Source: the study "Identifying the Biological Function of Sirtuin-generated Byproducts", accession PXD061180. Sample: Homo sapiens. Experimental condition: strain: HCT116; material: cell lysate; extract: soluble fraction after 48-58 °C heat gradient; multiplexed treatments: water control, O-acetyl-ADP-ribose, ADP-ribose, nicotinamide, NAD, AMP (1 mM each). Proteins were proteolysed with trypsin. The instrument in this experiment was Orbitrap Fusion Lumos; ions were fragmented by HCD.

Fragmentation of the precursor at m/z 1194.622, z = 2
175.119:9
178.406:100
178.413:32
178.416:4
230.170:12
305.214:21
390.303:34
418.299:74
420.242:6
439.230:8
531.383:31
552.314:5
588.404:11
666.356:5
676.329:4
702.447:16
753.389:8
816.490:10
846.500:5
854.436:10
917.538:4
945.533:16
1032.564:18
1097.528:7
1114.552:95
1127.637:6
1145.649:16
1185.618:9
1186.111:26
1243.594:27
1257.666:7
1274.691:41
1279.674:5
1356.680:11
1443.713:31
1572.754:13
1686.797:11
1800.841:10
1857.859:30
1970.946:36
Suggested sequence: (tmtpro)-ILGNNESIEPYTSNIYTR (99%)
Mods: a TMTpro tag on the N-terminus
Molecular formula: C99[13C]7H167N25[15N]2O35
Calculated monoisotopic mass: 2387.2293 Da
Explained intensity: 80%
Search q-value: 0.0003
Neutral mass: 2387.229 Da
Peptide ends: one end was not made by the enzyme
Peak annotations: {"175.119": "y1", "305.214": "whole tag", "390.303": "a1", "418.299": "b1", "439.230": "y3", "531.383": "b2", "552.314": "y4", "588.404": "b3", "666.356": "y5", "676.329": "internal PYTSNI", "702.447": "b4", "753.389": "y6", "816.490": "b5", "854.436": "y7", "917.538": "a6", "945.533": "b6", "1032.564": "b7", "1097.528": "y9-17", "1114.552": "y9", "1127.637": "b8-18", "1145.649": "b8", "1185.618": "precursor-18^2", "1186.111": "precursor-17^2", "1243.594": "y10", "1257.666": "b9-17", "1274.691": "b9", "1356.680": "y11", "1443.713": "y12", "1572.754": "y13", "1686.797": "y14", "1800.841": "y15", "1857.859": "y16", "1970.946": "y17"}